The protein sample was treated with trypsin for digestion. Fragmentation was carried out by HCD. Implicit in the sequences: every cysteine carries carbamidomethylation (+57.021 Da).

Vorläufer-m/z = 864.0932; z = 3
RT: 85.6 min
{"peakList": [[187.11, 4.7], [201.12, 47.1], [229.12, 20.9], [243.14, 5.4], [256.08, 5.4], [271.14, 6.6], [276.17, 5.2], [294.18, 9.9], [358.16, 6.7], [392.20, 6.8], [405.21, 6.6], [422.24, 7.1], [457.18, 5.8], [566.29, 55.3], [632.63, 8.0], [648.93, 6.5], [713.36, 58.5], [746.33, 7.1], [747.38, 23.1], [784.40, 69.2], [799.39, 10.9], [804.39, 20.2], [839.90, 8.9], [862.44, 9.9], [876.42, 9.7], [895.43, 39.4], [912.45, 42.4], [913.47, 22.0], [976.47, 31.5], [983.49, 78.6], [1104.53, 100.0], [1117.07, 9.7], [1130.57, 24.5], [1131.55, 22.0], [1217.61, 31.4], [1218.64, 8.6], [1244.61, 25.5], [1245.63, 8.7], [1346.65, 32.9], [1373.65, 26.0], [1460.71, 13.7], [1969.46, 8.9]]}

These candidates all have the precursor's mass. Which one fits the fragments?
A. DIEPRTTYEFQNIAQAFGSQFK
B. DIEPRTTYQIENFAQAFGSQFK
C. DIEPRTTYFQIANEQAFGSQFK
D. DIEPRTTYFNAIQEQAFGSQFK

The answer is B. Matched b and y ions stand at 13 for A, 20 for B, 11 for C and 11 for D.

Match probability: 99%
Peaks accounted for:
1104.53,b9
983.49,y9
784.40,y7
713.36,y6
566.29,y5
201.12,a2
912.45,y8
895.43,y8-NH3
1346.65,b11
976.47,b8
1217.61,b10
1373.65,y12
1244.61,y11
1130.57,y10
747.38,PRTTYQ internal
229.12,b2
804.39,b13++
1460.71,b12
799.39,y14-NH3++
294.18,y2
1117.07,y19++
839.90,b14++
422.24,y3
358.16,b3
271.14,AQA internal
405.21,y3-NH3
243.14,IE internal
276.17,y2-H2O